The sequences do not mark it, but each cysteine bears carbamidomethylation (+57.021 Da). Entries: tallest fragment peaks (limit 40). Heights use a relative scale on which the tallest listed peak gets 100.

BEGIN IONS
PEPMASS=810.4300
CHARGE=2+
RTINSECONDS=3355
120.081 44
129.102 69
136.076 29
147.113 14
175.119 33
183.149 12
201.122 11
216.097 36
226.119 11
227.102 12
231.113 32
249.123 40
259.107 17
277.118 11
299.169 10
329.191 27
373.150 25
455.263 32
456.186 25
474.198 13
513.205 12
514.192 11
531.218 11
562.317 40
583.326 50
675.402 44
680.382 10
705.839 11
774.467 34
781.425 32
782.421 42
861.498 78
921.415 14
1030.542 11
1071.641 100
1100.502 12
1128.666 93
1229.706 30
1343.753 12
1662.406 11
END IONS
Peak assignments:
* 147.113 = y1+ +K
* 562.317 = y5+
* 675.402 = y6+ +L
* 774.467 = y7+ +V
* 861.498 = y8+ +S
* 1071.641 = y10+ +PL
* 1128.666 = y11+ +G
* 1229.706 = y12+ +T
* 1343.753 = y13+ +N
* 277.118 = b2+ +EF
* 129.102 = y1-H2O+
* 259.107 = b2-H2O+
* 373.150 = b3-H2O+
* 474.198 = b4-H2O+
* 531.218 = b5-H2O+
* 249.123 = a2+
* 201.122 = int(LS)
* 216.097 = int(NT)
* 120.081 = Imm-F
Putative peptide: EFNTGPLSVLTQSVK (confidence 90%)
Modified residues: none
Elemental formula: C72H118N18O24
Calculated mass: 1618.8566 Da
Explained intensity: 62%
Bond coverage: 9 of 14
Taxon: Homo sapiens
Residues the ladder does not order: E1-F2, P6-L7, T11-V14

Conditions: The sample analysed here came from Homo sapiens. Fragmentation | HCD.